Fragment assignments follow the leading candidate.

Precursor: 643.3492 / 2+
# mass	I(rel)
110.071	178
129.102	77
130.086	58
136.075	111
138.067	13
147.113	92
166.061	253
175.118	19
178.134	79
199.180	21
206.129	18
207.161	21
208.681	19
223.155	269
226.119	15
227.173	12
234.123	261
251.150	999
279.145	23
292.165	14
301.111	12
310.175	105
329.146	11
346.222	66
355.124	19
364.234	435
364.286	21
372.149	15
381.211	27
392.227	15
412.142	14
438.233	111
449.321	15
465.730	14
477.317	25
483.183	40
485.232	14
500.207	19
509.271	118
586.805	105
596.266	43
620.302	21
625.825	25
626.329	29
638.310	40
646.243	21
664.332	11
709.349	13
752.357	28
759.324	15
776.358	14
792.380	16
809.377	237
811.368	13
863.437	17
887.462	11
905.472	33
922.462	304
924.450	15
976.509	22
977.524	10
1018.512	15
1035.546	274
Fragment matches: 147.11 (y1), 310.18 (y2), 381.21 (y3), 438.23 (y4), 509.27 (y5), 638.31 (y6), 752.36 (y7), 809.38 (y8), 922.46 (y9), 1035.55 (y10), 586.81 (y11^2+), 251.15 (b2), 364.23 (b3), 477.32 (b4), 129.10 (y1-H2O), 130.09 (y1-NH3), 292.17 (y2-H2O), 620.30 (y6-H2O), 1018.51 (y10-NH3), 346.22 (b3-H2O), 223.16 (a2), 449.32 (a4), 199.18 (internal LI-CO), 227.17 (internal LI), 301.11 (internal GNE), 329.15 (internal EAGA), 372.15 (internal GNEA), 110.07 (imm. H), 136.08 (imm. Y)
Best match: LHLIGNEAGAYK (0.99)
Molecular formula: C58H92N16O17 | Mass error: +0.9 ppm | Measured neutral mass: 1284.684 Da | Order taken from the database: none

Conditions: Proteolysis was carried out with trypsin. The mass spectrometer used was Q Exactive, with HCD as the fragmentation method.